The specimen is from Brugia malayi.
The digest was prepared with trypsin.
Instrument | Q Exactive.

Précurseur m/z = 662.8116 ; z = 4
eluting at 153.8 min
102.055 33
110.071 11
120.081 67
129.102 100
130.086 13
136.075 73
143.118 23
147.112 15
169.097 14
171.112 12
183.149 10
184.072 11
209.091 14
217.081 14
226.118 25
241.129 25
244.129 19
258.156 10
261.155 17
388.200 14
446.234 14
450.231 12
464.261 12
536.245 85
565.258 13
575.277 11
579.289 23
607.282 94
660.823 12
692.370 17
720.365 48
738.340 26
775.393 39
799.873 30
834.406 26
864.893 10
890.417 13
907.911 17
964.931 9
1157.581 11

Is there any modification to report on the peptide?
None.

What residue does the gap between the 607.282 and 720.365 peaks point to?
They sit 113.083 apart, and that matches leucine or isoleucine (L/I) (residue mass 113.084).

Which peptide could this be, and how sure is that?
TRYDALNSEFDKLNNEYENANK [99%]

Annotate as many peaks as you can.
mz,ion
147.11,y1
261.16,y2
446.23,y4
575.28,y5
738.34,y6
799.87,y13++
907.91,y15++
964.93,y16++
258.16,b2
536.25,b4
607.28,b5
720.37,b6
834.41,b7
129.10,y1-H2O
130.09,y1-NH3
244.13,y2-NH3
241.13,b2-NH3
579.29,a5
692.37,a6
217.08,int. SE
102.06,imm(E)
120.08,imm(F)
136.08,imm(Y)

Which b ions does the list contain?
b2, b4, b5, b6 and b7.

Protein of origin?
Major antigen (Bma-lfi-1.2, A0A4E9EQ38), residues 763 to 784.

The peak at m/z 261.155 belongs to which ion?
The ion at m/z 261.155 is y2, corresponding to the last 2 residues (NK), charge 1+.

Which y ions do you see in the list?
y1, y2, y4, y5, y6, y13, y15 and y16.